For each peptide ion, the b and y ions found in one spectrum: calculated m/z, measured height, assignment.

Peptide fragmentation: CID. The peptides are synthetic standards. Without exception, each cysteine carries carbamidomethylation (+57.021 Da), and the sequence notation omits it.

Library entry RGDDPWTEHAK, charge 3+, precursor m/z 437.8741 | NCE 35
147.113 3 y1
165.082 1 b3++
178.108 1 y3++
214.130 1 b2
218.150 5 y2
222.596 1 b4++
242.629 1 y4++
271.122 1 b5++
293.153 9 y5++
329.157 14 b3
355.209 12 y3
364.162 12 b6++
386.193 2 y6++
414.685 3 b7++
434.719 1 y7++
444.184 100 b4
479.207 1 b8++
484.251 14 y4
492.233 4 y8++
541.237 32 b5
547.736 6 b9++
549.746 1 y9++
578.257 1 y10++
583.255 22 b10++
585.299 96 y5
727.316 5 b6
771.378 13 y6
828.363 1 b7
868.431 1 y7
957.406 1 b8
983.458 1 y8

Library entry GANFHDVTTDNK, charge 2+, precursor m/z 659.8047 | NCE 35
243.109 9 b3
261.156 49 y2
339.177 1 y6++
371.169 1 b7++
376.183 10 y3
390.177 7 b4
396.690 1 y7++
421.693 1 b8++
465.220 16 y8++
472.217 2 b9++
477.230 16 y4
527.236 26 b5
529.731 3 b10++
538.754 17 y9++
578.278 39 y5
586.752 2 b11++
595.775 32 y10++
631.294 7 y11++
642.263 66 b6
677.346 21 y6
741.331 44 b7
792.373 58 y7
842.379 21 b8
929.432 70 y8
943.427 17 b9
1058.454 100 b10
1076.501 13 y9
1172.497 14 b11
1190.544 7 y10

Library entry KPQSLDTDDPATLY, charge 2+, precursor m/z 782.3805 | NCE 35
226.155 1 b2
295.165 8 y2
354.214 2 b3
385.706 1 b7++
396.213 3 y3
441.246 1 b4
467.250 1 y4
549.259 1 b10++
554.330 5 b5
564.303 21 y5
584.778 2 b11++
635.302 27 b12++
669.357 13 b6
679.330 3 y6
691.844 100 b13++
770.404 1 b7
794.357 1 y7
885.431 7 b8
895.404 2 y8
1000.458 35 b9
1010.431 2 y9
1097.511 1 b10
1123.515 9 y10
1168.548 16 b11
1210.547 1 y11
1269.596 24 b12
1338.606 1 y12
1382.680 1 b13
1435.659 1 y13